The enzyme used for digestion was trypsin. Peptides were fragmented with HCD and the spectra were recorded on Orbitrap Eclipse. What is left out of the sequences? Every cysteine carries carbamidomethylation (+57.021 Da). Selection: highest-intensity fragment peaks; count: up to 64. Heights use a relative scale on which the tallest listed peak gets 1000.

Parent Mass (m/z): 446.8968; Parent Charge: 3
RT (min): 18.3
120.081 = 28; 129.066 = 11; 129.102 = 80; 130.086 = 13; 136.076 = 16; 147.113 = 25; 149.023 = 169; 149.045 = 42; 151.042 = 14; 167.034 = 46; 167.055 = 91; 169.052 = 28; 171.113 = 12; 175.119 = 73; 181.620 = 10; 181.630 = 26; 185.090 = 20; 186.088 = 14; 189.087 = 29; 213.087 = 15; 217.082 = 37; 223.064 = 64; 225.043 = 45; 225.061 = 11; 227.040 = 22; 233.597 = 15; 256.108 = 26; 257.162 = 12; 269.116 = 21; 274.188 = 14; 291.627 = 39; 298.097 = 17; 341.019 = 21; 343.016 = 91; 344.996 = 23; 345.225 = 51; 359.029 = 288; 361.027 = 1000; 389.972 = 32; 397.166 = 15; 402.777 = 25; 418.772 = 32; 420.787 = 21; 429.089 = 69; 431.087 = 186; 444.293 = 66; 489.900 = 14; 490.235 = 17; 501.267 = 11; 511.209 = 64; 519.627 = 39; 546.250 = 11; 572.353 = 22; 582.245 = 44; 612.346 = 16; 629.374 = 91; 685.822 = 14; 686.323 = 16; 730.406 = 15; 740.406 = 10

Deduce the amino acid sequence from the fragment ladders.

Precursor neutral mass is 1337.669 Da (m/z 446.8968, charge state 3+).

Reading from the C-terminal end, the y series starts at water plus a proton (19.018):
y1 175.119: +156.101 = R
y2 274.188: +99.069 = V
y3 345.225: +71.037 = A
y4 444.293: +99.068 = V
y5 572.353: +128.060 = Q
y6 629.374: +57.021 = G
Remaining mass between the last y ion and MH+: 709.30 = residues not identified by this step

b series (read from the N-terminus; start 1.007, a proton):
b2 298.097: +297.090 = a mass that would fit C(+57.02) + H
b3 397.166: +99.069 = V
b4 511.209: +114.043 = N
b5 582.245: +71.036 = A

Across the two ladders, b 582.245 to the complement of y 629.374: 128.06 = Q

Combined: <297.090>VNAQGQVAVR. These steps give only the mass of each gap.

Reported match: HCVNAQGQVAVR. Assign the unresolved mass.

- HC(cam): calculated 297.090, observed 297.090
Its calculated mass is 1337.662 Da, and the precursor gives 1337.669.

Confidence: very strong
Annotated peaks:
y6	629.374
y1	175.119
y4	444.293
b4	511.209
y3	345.225
b5	582.245
b5²⁺	291.627
b4²⁺	256.108
y5	572.353
b2	298.097
y6-NH3	612.346
b3	397.166
y2	274.188
y2-NH3	257.162
y7-NH3	740.406